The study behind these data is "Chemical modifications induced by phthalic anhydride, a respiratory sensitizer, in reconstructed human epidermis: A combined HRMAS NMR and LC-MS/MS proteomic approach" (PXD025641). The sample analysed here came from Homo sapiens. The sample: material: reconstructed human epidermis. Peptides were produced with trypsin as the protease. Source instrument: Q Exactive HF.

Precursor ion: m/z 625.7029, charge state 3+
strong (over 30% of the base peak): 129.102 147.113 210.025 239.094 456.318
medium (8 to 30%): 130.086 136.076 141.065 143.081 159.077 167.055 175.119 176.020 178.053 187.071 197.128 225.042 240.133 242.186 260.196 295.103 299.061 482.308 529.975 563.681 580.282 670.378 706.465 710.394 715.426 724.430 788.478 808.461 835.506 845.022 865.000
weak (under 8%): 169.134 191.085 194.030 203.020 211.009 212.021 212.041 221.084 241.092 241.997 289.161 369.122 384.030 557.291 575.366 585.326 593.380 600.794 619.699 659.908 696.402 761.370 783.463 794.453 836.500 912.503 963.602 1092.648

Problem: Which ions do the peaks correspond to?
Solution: {"147.113": "y_1 +K", "260.196": "y_2 +L", "456.318": "y_4 +PV", "593.380": "y_5 +H", "706.465": "y_6 +L", "835.506": "y_7 +E", "963.602": "y_8 +K", "482.308": "y_8²⁺", "1092.648": "y_9 +E", "659.908": "y_11²⁺ +LL", "724.430": "y_12²⁺ +E", "788.478": "y_13²⁺ +K", "845.022": "y_14²⁺ +L", "563.681": "y_14³⁺", "187.071": "b_2 +GE", "557.291": "b_5 +LKE", "670.378": "b_6 +L", "783.463": "b_7 +L", "912.503": "b_8 +E", "585.326": "b_10²⁺ +KE", "710.394": "b_12²⁺ +LH", "808.461": "b_14²⁺ +PV", "865.000": "b_15²⁺ +L", "129.102": "y_1-H2O", "130.086": "y_1-NH3", "242.186": "y_2-H2O", "715.426": "y_12-H2O²⁺", "836.500": "y_14-NH3²⁺", "159.077": "a_2", "619.699": "parent-H2O³⁺", "169.134": "PV-CO internal", "197.128": "PV internal"}

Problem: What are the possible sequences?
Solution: GELKELLEKELHPVLK
Estimated confidence: confident